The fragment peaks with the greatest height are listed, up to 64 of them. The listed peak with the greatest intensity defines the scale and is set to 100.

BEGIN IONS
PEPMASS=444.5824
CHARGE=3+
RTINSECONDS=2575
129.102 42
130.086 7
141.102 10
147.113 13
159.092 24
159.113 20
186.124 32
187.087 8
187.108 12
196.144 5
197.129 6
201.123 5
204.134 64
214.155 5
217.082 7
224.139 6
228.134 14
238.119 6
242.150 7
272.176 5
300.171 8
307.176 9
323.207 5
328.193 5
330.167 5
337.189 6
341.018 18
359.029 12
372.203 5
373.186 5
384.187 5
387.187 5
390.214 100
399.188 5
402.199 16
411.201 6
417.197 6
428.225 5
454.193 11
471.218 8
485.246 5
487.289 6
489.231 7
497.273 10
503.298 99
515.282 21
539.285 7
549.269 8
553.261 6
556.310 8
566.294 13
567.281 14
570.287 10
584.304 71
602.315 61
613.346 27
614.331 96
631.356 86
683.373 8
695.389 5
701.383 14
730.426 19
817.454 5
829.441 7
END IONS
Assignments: 147.113 is y(1); 204.134 is y(2); 390.214 is y(3); 503.298 is y(4); 631.356 is y(5); 730.426 is y(6); 817.454 is y(7); 186.124 is b(2); 402.199 is b(4); 515.282 is b(5); 602.315 is b(6); 701.383 is b(7); 829.441 is b(8); 129.102 is y(1)-H2O; 130.086 is y(1)-NH3; 187.108 is y(2)-NH3; 372.203 is y(3)-H2O; 373.186 is y(3)-NH3; 614.331 is y(5)-NH3; 384.187 is b(4)-H2O; 497.273 is b(5)-H2O; 584.304 is b(6)-H2O; 683.373 is b(7)-H2O; 487.289 is a(5); 201.123 is internal LS; 214.155 is internal QI-CO; 217.082 is internal TD; 228.134 is internal VQ; 242.150 is internal QI; 272.176 is internal IW-CO; 300.171 is internal IW; 330.167 is internal TDL; 417.197 is internal TDLS; 159.092 is Imm-W
Ranking:
* GKTDLSVQIWGK - very high
Calculated monoisotopic mass: 1330.7245 Da; Matched intensity: 77%; Taxon: Homo sapiens; Stretches of unproven order: G1-K2, T3-D4

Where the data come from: The sample originates from Homo sapiens. The digest was prepared with trypsin. Fragmentation: HCD.